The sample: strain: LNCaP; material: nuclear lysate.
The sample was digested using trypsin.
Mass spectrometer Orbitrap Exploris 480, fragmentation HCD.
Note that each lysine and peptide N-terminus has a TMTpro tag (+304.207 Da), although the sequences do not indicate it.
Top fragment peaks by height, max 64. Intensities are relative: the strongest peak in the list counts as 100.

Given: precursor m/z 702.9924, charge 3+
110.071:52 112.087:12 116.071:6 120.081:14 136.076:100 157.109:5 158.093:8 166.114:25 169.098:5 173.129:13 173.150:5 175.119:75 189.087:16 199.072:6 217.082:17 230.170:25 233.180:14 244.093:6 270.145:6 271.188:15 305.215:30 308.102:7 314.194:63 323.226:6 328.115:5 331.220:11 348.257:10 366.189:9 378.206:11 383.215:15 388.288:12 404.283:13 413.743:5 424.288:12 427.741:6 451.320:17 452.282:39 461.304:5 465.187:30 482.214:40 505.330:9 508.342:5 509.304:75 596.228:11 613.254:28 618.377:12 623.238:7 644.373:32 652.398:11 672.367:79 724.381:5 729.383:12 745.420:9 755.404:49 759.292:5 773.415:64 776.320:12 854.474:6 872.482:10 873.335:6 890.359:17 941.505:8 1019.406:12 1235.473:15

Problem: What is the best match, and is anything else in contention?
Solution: FGYTVSEENYMC[Trioxidation]RR [fairly confident, 90%]

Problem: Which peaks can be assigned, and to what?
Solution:
  112.09 Imm-R-NH3
  120.08 Imm-F
  136.08 Imm-Y
  157.11 y(1)-H2O+
  158.09 y(1)-NH3+
  166.11 y(2)++
  175.12 y(1)+
  189.09 internal-SE-CO
  199.07 internal-SE-H2O
  217.08 internal-SE
  244.09 internal-EN
  305.22 whole tag
  308.10 internal-C[Trioxidation]R
  314.19 y(2)-NH3+
  331.22 y(2)+
  424.29 a(1)+
  452.28 b(1)+
  465.19 y(3)-NH3+
  482.21 y(3)+
  509.30 b(2)+
  596.23 y(4)-NH3+
  613.25 y(4)+
  644.37 a(3)+
  672.37 b(3)+
  745.42 a(4)+
  755.40 b(4)-H2O+
  759.29 y(5)-NH3+
  773.42 b(4)+
  776.32 y(5)+
  854.47 b(5)-H2O+
  872.48 b(5)+
  873.34 y(6)-NH3+
  890.36 y(6)+
  941.51 b(6)-H2O+
  1019.41 y(7)+
  1235.47 y(9)+

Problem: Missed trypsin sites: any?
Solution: 1 missed, following R13.